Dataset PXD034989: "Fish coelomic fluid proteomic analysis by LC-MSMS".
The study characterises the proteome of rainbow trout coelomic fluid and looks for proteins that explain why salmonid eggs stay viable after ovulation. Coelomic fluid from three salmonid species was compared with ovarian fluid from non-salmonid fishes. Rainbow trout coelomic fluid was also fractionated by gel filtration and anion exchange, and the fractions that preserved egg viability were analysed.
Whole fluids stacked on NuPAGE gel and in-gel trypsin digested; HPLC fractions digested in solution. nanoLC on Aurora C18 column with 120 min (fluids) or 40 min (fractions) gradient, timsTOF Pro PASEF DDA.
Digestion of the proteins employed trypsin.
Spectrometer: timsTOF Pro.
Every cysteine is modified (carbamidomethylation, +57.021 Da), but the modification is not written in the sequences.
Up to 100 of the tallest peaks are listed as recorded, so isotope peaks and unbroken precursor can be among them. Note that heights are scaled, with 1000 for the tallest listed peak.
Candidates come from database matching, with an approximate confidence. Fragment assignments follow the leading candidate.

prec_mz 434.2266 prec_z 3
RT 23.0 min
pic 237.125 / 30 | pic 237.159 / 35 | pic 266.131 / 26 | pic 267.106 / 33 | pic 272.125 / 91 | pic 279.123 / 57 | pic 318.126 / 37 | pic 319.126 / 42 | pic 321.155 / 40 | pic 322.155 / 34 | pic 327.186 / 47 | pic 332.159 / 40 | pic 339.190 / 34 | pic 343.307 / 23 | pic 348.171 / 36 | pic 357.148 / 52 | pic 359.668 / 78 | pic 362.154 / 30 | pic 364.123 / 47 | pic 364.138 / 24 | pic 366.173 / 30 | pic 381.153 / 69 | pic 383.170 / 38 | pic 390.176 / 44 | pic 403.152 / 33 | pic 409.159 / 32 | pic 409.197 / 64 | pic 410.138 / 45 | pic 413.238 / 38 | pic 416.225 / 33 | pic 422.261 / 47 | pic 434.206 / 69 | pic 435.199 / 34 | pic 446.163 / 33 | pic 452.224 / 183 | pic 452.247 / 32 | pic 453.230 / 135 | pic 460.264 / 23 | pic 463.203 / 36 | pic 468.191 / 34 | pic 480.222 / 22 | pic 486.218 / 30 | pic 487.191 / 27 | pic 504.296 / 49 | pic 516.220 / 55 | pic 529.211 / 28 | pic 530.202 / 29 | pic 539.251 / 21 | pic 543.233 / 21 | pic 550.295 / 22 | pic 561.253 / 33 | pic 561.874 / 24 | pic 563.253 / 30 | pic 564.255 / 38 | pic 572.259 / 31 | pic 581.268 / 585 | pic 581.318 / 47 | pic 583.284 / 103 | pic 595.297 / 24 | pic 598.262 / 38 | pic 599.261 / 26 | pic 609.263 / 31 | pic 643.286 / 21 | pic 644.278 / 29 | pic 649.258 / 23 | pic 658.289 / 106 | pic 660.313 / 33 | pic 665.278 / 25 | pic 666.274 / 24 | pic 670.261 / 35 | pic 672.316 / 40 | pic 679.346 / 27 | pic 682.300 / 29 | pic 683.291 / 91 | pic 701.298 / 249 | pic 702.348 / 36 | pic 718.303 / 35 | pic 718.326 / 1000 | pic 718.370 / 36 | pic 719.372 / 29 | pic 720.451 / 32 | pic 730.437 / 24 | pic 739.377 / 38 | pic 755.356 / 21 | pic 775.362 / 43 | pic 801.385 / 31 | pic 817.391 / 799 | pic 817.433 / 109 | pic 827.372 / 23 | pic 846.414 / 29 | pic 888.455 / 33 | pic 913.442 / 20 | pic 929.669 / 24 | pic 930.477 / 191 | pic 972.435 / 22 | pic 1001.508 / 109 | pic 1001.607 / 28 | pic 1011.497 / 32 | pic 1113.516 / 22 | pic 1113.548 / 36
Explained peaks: y3 +NYR 452.224, y4 +E 581.268, y5 +H 718.326, y5++ 359.668, y6 +V 817.391, y6++ 409.197, y7 +I 930.477, y8 +A 1001.508, y2-NH3 321.155, y4-H2O 563.253, y5-NH3 701.298, y7-NH3 913.442, y9-NH3 1113.548, b8-H2O++ 416.225, internal AEA 272.125, internal HEN 381.153, internal EAIV 413.238, internal VHEN 480.222
Possible sequences:
  VAEAIVHENYR (confidence 99%)
Mods: none
Error: +0.6 ppm
Backbone bonds with an ion: 6 of 10